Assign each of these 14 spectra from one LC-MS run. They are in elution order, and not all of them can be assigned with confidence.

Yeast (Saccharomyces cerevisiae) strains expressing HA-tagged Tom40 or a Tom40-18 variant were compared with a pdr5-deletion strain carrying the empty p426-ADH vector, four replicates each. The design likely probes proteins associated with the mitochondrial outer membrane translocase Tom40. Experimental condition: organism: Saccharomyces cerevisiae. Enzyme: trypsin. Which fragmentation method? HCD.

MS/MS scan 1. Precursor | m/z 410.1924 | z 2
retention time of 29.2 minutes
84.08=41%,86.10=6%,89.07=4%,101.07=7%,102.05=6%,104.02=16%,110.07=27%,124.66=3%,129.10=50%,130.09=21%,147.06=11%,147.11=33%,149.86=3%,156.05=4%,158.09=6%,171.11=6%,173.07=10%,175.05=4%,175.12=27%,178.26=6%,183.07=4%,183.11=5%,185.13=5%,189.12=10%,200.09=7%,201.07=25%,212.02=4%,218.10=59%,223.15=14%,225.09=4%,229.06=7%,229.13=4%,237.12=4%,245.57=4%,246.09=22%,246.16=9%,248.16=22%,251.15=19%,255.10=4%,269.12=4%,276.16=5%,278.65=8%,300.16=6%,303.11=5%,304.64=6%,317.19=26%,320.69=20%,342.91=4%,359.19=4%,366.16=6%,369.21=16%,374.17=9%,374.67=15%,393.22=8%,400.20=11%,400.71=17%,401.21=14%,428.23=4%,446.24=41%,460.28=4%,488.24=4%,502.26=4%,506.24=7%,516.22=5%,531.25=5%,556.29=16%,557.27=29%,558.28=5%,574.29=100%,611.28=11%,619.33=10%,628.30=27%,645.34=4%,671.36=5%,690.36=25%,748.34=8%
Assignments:
mz,ion
175.12,y1
246.16,y2
317.19,y3
446.24,y4
574.29,y5
748.34,y6
374.67,y6²⁺
246.09,b2
158.09,y1-NH3
229.13,y2-NH3
428.23,y4-H2O
556.29,y5-H2O
557.27,y5-NH3
278.65,y5-H2O²⁺
366.16,y6-NH3²⁺
218.10,a2
101.07,imm Q
102.05,imm E
Best match: AC[+71.0371]QEAAR (90%)

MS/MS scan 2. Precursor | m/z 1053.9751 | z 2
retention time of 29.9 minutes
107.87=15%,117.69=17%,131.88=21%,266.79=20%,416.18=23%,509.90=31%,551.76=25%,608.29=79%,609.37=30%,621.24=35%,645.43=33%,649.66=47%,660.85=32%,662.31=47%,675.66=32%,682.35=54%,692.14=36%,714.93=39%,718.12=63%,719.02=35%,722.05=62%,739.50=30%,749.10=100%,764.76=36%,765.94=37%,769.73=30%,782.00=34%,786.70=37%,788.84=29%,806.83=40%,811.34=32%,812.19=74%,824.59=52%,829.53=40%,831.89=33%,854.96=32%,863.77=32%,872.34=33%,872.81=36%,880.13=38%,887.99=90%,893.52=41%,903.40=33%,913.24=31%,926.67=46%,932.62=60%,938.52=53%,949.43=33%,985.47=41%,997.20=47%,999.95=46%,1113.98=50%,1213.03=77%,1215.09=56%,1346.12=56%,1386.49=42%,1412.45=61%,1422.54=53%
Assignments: none made
Best match: unidentified

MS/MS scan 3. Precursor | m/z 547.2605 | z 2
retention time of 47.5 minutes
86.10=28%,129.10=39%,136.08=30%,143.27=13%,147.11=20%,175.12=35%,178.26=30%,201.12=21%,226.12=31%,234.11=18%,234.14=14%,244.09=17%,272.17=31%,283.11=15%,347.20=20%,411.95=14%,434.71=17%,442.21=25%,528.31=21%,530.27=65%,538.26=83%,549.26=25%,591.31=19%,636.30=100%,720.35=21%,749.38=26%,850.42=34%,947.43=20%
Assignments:
mz,ion
175.12,y1
347.20,y3
549.26,y5
636.30,y6
749.38,y7
850.42,y8
244.09,b2
947.43,y9-H2O
538.26,precursor-H2O²⁺
201.12,internal-LS
86.10,imm L/I
Best match: QDTLSSDATR (95%)
Bond coverage: 6 of 9

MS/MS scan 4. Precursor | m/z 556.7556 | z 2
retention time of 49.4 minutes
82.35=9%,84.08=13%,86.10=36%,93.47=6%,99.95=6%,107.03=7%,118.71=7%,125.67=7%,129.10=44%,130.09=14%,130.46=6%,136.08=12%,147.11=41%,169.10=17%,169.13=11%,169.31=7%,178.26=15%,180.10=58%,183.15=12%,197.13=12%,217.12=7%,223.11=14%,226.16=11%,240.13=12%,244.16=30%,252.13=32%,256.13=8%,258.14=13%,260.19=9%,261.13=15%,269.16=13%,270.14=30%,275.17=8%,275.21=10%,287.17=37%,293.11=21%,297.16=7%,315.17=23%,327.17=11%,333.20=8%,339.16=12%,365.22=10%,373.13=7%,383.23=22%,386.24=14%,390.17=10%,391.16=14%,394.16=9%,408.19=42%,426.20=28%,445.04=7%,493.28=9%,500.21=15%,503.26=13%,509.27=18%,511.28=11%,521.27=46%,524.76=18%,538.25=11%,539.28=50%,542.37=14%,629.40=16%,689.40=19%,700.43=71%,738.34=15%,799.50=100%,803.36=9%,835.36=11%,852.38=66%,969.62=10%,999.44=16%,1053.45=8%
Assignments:
mz,ion
147.11,y1
275.17,y2
509.27,y4
738.34,y6
852.38,y7
500.21,y8²⁺
261.13,b2
129.10,y1-H2O
130.09,y1-NH3
258.14,y2-NH3
835.36,y7-NH3
197.13,b2-CH4SO
524.76,precursor-CH4SO²⁺
84.08,imm K-NH3
86.10,imm L/I
Best match: LM[+15.9949]NNDSFQK (99%)
Bond coverage: 6 of 8
Another precursor seems to contribute: GSGIVASPAVKK (2+, m/z 557.33): y2 275.21, b4 315.17, y5 542.37, y6 629.40, y7 700.43, y8 799.50

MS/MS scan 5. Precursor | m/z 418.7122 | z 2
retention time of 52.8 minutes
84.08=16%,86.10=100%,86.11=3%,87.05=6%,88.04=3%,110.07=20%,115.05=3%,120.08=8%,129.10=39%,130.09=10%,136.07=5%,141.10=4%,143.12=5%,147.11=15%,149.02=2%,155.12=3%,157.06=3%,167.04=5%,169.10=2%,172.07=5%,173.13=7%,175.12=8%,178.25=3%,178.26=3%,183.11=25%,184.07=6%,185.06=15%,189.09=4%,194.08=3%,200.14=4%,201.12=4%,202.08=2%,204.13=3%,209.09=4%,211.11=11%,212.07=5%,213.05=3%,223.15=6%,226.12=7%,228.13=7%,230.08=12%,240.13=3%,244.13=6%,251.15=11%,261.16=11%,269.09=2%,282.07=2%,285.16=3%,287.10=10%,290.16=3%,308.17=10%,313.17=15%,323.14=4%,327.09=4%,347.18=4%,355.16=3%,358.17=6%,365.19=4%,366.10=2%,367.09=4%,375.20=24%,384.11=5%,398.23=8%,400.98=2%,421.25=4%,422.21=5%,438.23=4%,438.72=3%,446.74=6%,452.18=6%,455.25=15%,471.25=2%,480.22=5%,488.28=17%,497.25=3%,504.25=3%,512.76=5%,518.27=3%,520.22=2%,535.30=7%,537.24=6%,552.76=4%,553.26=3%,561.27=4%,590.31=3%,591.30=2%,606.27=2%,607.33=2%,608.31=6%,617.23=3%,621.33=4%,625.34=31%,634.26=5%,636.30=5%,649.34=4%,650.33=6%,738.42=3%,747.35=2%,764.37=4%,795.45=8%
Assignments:
mz,ion
147.11,y1
422.21,y3
537.24,y4
636.30,y5
375.20,y6²⁺
201.12,b2
129.10,y1-H2O
130.09,y1-NH3
183.11,b2-H2O
173.13,a2
84.08,imm K-NH3
86.10,imm L/I
88.04,imm D
Best match: SLVDC[+71.0371]TK (90%)

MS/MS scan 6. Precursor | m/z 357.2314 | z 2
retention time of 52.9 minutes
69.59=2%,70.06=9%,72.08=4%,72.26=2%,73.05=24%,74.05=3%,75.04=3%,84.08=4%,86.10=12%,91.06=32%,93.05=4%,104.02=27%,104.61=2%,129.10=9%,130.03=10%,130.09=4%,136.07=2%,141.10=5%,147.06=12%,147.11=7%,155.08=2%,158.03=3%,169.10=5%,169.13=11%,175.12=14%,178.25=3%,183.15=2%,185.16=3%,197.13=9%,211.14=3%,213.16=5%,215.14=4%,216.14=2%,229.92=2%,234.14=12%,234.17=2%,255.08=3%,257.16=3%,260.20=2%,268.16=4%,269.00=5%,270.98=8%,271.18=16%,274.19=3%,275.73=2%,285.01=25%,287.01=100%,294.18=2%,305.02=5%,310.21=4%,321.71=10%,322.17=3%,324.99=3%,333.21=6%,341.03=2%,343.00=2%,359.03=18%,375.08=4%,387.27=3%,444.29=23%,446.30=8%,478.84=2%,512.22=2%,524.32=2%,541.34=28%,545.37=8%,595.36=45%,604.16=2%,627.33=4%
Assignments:
mz,ion
147.11,y1
234.14,y2
333.21,y3
446.30,y4
545.37,y5
321.71,y6²⁺
169.10,b2
268.16,b3
129.10,y1-H2O
130.09,y1-NH3
216.14,y2-H2O
215.14,y4-NH3²⁺
141.10,a2
70.06,imm P
72.08,imm V
84.08,imm K-NH3
86.10,imm L/I
Best match: APVLVSK (90%)
Bond coverage: 6 of 6

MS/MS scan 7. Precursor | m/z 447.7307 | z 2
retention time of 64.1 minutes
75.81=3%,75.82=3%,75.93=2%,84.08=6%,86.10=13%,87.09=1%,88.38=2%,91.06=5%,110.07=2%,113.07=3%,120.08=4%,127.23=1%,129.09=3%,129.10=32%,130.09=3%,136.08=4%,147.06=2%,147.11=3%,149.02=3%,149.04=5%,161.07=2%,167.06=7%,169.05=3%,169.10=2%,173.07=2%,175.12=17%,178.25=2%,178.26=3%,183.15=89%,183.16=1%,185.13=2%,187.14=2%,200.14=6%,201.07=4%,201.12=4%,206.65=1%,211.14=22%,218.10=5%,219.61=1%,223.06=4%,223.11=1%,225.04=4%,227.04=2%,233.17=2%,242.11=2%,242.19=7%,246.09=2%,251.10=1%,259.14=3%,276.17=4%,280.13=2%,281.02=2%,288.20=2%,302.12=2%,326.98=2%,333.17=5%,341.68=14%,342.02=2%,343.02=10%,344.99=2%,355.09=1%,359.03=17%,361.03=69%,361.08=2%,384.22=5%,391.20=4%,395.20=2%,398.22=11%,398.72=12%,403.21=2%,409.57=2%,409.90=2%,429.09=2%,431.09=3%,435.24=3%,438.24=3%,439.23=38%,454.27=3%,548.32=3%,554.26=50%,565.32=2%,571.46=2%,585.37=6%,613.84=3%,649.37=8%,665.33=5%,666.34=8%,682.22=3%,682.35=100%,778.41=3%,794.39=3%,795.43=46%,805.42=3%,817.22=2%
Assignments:
mz,ion
175.12,y1
288.20,y2
435.24,y3
548.32,y4
649.37,y5
246.09,b2
585.37,y5-CH4SO
403.21,y6-H2O²⁺
218.10,a2
86.10,imm L/I
Best match: AC[+71.0371]TIM[+15.9949]LR (90%)

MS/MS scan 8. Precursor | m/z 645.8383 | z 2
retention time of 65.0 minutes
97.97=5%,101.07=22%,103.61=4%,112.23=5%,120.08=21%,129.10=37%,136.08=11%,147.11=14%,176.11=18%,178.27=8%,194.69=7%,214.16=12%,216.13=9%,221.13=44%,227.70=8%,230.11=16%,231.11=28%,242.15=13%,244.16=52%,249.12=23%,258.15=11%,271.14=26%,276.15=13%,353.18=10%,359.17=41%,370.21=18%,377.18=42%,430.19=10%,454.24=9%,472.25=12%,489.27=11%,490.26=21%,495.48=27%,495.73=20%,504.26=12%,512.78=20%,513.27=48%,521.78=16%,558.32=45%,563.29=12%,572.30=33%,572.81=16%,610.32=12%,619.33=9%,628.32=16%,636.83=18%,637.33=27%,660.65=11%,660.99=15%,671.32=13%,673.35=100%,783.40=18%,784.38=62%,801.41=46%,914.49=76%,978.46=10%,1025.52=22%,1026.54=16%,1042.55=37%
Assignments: none made
Best match: unknown

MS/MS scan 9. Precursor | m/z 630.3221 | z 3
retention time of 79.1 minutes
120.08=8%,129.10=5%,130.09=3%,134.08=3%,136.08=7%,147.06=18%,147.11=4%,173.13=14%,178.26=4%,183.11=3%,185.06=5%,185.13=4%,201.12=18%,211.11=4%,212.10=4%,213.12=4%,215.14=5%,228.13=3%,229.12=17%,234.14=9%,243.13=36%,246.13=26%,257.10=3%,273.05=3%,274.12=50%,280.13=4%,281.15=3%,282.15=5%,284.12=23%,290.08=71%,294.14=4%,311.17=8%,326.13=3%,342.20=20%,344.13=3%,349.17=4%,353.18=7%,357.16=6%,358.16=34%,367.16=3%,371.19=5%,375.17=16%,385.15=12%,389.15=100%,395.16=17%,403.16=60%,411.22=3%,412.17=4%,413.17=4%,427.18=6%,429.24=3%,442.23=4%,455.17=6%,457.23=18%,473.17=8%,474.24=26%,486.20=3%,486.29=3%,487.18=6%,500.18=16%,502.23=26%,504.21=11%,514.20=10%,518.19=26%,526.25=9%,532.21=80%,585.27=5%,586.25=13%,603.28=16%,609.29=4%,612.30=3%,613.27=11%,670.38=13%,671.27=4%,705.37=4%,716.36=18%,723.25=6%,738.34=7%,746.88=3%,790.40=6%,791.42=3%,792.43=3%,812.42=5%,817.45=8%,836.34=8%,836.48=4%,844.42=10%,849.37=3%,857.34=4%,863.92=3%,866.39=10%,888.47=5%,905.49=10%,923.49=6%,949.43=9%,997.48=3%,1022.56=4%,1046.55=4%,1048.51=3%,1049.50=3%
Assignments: none made
Best match: no reliable match

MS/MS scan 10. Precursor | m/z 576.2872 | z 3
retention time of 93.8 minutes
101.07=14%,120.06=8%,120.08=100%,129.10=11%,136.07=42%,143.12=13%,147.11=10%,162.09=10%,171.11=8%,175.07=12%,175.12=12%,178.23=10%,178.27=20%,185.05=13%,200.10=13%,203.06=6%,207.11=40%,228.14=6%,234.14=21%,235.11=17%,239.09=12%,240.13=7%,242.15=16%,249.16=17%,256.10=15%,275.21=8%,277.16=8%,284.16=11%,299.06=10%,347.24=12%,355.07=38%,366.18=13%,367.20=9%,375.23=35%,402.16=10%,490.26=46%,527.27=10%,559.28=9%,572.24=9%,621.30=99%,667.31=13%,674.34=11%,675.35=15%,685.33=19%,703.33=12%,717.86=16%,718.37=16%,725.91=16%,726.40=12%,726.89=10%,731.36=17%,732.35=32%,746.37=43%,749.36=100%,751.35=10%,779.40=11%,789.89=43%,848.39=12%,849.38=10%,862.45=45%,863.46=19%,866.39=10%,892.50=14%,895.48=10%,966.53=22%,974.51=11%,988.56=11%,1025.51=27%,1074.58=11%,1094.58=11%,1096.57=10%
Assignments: none made
Best match: no confident match

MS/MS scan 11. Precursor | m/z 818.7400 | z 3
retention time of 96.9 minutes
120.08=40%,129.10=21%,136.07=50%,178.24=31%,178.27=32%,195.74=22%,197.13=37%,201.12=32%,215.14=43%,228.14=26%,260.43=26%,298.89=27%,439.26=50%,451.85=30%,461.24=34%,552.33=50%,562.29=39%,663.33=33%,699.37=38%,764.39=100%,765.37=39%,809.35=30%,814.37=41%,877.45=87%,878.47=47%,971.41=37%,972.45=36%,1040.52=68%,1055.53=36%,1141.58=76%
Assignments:
mz,ion
461.24,y5
562.29,y6
663.33,y7
764.39,y8
877.45,y9
1040.52,y10
1141.58,y11
197.13,b2
439.26,b4
552.33,b5
129.10,y1-H2O
228.14,internal-IN
120.08,imm F
136.07,imm Y
Best match: PVIEINDQEQFTYLTTTAAGDK (90%)
Bond coverage: 10 of 21

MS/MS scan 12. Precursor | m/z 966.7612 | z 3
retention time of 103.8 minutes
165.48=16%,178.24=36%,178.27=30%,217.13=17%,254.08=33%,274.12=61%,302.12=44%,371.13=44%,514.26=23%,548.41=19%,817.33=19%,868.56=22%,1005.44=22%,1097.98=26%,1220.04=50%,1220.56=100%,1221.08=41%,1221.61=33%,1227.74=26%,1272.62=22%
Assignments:
mz,ion
514.26,y4
1097.98,y18²⁺
1220.04,y20²⁺
302.12,b2
371.13,b3-H2O
274.12,a2
Best match: DWSAPFNSTIEMTFHESQEFHETK (60%)

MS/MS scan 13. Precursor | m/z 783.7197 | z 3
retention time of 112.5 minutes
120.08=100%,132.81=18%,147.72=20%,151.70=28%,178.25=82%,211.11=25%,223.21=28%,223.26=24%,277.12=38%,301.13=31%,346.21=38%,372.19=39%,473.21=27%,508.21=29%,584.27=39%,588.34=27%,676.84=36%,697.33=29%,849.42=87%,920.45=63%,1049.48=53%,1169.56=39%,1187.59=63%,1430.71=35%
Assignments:
mz,ion
346.21,y3
588.34,y5
849.42,y7
920.45,y8
1049.48,y9
372.19,b3
1187.59,b10
584.27,b5-H2O
1169.56,b10-H2O
277.12,internal-FE
301.13,internal-YH
120.08,imm F
Best match: [-17.0265]-QIFETIYHATLEASC[+71.0371]ELAQK (90%)

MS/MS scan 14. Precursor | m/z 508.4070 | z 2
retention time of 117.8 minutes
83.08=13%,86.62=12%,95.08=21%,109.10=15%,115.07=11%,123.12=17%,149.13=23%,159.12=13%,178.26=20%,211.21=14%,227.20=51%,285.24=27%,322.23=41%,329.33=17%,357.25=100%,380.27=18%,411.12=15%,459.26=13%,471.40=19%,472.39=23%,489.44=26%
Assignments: none made
Best match: unidentified